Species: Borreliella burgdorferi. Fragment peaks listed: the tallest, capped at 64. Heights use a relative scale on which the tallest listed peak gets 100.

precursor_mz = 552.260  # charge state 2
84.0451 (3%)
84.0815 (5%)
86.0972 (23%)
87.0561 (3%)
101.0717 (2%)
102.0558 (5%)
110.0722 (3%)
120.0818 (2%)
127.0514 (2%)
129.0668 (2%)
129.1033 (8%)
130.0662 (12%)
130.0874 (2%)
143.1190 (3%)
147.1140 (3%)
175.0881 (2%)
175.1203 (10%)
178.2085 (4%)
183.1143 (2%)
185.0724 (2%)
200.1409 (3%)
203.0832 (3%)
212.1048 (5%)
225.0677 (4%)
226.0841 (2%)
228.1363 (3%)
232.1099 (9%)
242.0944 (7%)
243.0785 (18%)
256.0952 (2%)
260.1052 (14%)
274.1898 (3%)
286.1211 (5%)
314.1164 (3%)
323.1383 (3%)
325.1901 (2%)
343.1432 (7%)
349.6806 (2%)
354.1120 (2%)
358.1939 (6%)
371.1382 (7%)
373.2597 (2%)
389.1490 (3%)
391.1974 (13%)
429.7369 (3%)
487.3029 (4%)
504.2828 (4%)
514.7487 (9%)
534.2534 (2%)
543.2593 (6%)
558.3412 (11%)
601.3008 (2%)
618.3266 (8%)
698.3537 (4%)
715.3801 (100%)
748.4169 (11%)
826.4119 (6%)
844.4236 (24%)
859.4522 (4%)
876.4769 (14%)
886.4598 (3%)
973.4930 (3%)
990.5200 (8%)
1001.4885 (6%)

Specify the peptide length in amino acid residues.
Residues: 9.

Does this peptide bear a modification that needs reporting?
Yes. To report: oxidation on W2.

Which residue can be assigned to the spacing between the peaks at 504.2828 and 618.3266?
Taking the difference yields 114.0438, in agreement with asparagine (N), residue mass 114.0429.

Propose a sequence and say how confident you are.
GW(+15.99)EPNISER
Match probability: 99%

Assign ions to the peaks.
715.3801: y6
844.4236: y7
86.0972: imm L/I
260.1052: b2
391.1974: y3
175.1203: y1
232.1099: a2
514.7487: y8-H2O^2
618.3266: y5
371.1382: b3-H2O
242.0944: b2-H2O
358.1939: y6^2
826.4119: y7-H2O
543.2593: prec-H2O^2
102.0558: imm E
212.1048: PN internal
504.2828: y4
698.3537: y6-NH3
389.1490: b3
84.0451: imm E-H2O
200.1409: NI-CO internal
228.1363: NI internal
87.0561: imm N
349.6806: y6-NH3^2
601.3008: y5-NH3
325.1901: PNI internal